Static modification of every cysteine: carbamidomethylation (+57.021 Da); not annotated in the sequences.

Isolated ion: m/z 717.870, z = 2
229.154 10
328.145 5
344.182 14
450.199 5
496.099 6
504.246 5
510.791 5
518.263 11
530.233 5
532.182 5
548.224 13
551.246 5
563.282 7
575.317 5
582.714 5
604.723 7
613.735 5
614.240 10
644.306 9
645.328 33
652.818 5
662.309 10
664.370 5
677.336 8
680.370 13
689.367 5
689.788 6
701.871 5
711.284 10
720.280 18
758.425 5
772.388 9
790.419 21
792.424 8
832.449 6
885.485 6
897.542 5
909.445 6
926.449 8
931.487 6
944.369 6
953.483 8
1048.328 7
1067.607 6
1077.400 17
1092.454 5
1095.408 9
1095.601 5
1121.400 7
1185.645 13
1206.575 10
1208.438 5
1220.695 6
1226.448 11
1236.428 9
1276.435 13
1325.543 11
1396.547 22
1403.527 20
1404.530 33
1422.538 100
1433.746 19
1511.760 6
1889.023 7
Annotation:
m/z 229.154: y2 +PL
m/z 344.182: y3 +D
m/z 645.328: y6 +LGM
m/z 758.425: y7 +I
m/z 450.199: b5
m/z 563.282: b6 +I
m/z 677.336: b7 +N
m/z 790.419: b8 +I
m/z 1206.575: b12
m/z 772.388: b8-H2O
m/z 885.485: b9-H2O
Best match: TAGYGINILGMDPL
How sure: strong, 85%
Mods: none
Formula: C64H103N15O20S
Calculated mass: 1433.7225 Da
Share of listed intensity explained: 19%
Bonds covered: 6 of 13
From protein: Complement component C9 (C9, P02748)
Position in protein: 155-168
Species: Homo sapiens
Observed mass: 1433.725 Da
Order not shown by the fragments: T1-G5, L9-M11, P13-L14

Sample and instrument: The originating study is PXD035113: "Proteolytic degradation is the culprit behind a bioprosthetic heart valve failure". Sample from Homo sapiens. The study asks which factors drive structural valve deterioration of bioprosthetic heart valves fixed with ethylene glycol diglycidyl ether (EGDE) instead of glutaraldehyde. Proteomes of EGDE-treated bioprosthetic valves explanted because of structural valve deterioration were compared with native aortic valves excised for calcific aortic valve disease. The proteins had been digested by trypsin. Acquired on maXis.